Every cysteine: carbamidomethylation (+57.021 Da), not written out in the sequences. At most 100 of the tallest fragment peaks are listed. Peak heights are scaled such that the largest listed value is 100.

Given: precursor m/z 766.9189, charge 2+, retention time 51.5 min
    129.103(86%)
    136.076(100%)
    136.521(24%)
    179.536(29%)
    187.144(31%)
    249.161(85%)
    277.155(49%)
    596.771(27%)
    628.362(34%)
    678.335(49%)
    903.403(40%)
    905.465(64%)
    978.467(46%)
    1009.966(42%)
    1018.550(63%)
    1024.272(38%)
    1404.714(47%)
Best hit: KTGDIINISSTAGQK
Chance of being right: 90%
Alternative assignments: -
Molecular formula: C64H113N19O24 | Calculated mass: 1531.8206 Da | Error: +1.7 ppm | Cleavages seen: 4 of 14 | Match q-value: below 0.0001 | Protein match: 3-ketoacyl-(Acyl-carrier-protein) reductase (fabG, A0ABN3ZCV7) | Location: 147-161 | Neutral mass: 1531.823 Da
Marked peaks: y(1)-H2O at 129.103; b(6) at 628.362; y(7) at 678.335; y(9) at 905.465; y(10) at 1018.550; y(14) at 1404.714

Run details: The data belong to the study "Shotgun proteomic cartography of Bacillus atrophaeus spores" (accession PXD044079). The sample was sourced from Bacillus atrophaeus ATCC 9372. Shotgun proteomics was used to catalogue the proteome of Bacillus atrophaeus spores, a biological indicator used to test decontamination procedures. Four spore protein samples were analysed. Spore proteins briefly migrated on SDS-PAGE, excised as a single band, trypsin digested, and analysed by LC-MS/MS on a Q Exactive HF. Sample details: strain: ATCC 9372; material: spores; extract: SDS-PAGE single band, trypsin digest. Digestion of the proteins employed trypsin. For these measurements the instrument was Q Exactive HF.